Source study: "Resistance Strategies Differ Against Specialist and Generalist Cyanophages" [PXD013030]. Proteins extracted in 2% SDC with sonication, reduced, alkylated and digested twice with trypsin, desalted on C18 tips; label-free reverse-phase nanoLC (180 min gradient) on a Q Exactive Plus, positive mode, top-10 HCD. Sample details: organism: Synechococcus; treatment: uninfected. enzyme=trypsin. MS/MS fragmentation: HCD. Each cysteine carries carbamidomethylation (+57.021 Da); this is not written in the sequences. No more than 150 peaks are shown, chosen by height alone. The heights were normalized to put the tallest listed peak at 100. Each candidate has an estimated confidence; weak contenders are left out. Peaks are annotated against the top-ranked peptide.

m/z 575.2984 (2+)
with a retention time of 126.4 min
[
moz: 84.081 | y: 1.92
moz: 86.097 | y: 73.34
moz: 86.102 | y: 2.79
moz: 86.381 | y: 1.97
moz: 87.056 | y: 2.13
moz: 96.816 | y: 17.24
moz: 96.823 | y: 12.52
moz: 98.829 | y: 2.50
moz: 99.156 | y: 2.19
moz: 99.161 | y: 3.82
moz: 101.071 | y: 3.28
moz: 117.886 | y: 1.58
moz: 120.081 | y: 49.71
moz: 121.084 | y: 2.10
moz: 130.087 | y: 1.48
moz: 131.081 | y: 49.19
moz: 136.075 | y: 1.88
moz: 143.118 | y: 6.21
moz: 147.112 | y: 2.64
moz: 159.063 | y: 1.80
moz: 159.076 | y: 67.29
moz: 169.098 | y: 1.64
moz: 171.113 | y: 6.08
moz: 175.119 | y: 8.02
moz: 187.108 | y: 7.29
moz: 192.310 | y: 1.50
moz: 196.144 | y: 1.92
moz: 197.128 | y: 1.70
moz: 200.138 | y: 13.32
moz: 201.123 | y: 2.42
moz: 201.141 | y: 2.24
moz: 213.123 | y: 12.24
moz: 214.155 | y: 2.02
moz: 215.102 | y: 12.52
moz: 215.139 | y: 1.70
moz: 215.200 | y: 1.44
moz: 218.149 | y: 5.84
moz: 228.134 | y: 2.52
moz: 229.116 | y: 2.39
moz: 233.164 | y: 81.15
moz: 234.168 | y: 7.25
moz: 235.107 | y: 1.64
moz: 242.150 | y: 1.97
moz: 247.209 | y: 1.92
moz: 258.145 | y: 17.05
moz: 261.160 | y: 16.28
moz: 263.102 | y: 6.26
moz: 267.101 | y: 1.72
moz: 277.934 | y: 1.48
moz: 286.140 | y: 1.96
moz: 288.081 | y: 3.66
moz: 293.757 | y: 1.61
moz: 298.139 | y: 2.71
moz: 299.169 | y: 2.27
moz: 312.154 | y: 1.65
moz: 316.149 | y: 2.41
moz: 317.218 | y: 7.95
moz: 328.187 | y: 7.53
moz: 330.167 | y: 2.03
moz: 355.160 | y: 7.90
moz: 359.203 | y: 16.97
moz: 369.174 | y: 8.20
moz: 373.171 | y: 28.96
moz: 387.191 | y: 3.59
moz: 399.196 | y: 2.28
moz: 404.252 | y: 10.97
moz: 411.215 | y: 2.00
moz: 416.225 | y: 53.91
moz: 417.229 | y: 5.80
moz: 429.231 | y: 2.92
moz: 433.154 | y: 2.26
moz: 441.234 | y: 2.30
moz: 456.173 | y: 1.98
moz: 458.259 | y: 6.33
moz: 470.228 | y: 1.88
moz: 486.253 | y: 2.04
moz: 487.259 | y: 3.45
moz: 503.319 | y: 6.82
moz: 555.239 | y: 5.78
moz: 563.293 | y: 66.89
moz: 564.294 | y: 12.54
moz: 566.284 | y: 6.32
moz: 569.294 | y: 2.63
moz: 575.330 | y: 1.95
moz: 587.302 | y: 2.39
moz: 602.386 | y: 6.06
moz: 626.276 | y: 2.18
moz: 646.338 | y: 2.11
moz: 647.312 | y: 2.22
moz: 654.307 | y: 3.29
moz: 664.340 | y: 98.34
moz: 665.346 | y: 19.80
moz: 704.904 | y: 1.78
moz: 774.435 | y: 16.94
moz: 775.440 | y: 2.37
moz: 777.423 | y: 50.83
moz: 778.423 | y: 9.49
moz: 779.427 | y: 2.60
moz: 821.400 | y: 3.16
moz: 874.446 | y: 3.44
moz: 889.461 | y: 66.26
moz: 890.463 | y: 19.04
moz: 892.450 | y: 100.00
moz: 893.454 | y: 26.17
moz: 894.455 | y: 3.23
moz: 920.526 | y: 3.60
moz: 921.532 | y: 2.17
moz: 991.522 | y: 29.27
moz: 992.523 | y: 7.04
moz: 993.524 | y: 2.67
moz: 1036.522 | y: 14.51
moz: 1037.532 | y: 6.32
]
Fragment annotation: 175.119 (y1 +R), 359.203 (y3 +PS), 416.225 (y4 +G), 563.293 (y5 +F), 664.340 (y6 +T), 777.423 (y7 +L), 892.450 (y8 +D), 991.522 (y9 +V), 159.076 (b2 +SA), 258.145 (b3 +V), 373.171 (b4 +D), 486.253 (b5 +L), 587.302 (b6 +T), 399.196 (y4-NH3), 647.312 (y6-NH3), 874.446 (y8-H2O), 487.259 (y9-H2O 2+), 355.160 (b4-H2O), 569.294 (b6-H2O), 131.081 (a2), 458.259 (a5), 143.118 (int. AV-CO), 171.113 (int. AV), 187.108 (int. VD-CO), 197.128 (int. LT-H2O), 201.123 (int. DL-CO), 215.102 (int. VD), 215.139 (int. LT), 229.116 (int. DL), 286.140 (int. AVD), 312.154 (int. DLT-H2O), 328.187 (int. VDL), 330.167 (int. DLT), 429.231 (int. VDLT), 86.097 (immonium L/I), 120.081 (immonium F), 121.084 (immonium F 13C), 417.229 (y4 13C), 564.294 (y5 13C), 665.346 (y6 13C), 778.423 (y7 13C), 779.427 (y7 13C2), 893.454 (y8 13C), 894.455 (y8 13C2), 992.523 (y9 13C), 993.524 (y9 13C2)
Match: SAVDLTFGPSR (high, 99%)
Modifications: none | Molecular formula: C50H80N14O17 | Mass error: -0.3 ppm | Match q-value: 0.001